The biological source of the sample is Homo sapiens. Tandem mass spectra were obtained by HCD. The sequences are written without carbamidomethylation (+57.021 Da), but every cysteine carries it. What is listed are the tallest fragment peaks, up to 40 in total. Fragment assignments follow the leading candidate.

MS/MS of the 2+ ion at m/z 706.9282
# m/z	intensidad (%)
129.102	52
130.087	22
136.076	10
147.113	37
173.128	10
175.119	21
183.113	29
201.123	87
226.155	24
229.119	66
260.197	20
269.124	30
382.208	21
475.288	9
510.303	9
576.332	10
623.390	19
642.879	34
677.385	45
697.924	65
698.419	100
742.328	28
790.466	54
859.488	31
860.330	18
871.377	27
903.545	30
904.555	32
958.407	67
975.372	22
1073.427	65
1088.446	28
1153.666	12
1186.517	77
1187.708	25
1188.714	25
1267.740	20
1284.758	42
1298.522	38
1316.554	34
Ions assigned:
* 147.11 = y1
* 260.20 = y2
* 475.29 = y5
* 576.33 = y6
* 677.39 = y7
* 790.47 = y8
* 903.55 = y9
* 1187.71 = y12
* 1284.76 = y13
* 642.88 = y13++
* 226.16 = b2
* 510.30 = b5
* 623.39 = b6
* 1153.67 = b12
* 129.10 = y1-H2O
* 130.09 = y1-NH3
* 1267.74 = y13-NH3
* 697.92 = precursor-H2O++
* 698.42 = precursor-NH3++
* 269.12 = internal PGN
* 382.21 = internal PGNL
* 904.56 = y9 isotope
* 1188.71 = y12 isotope
Suggested sequence: KPGNLLLTTGGTLK, probability 99%
Formula: C63H113N17O19 | Precursor error: +1.4 ppm | Bond coverage: 9 of 13 | Protein: Serine/threonine-protein kinase STK11 (STK11, Q15831) | Position in protein: 178-191 | Protein's organism: Homo sapiens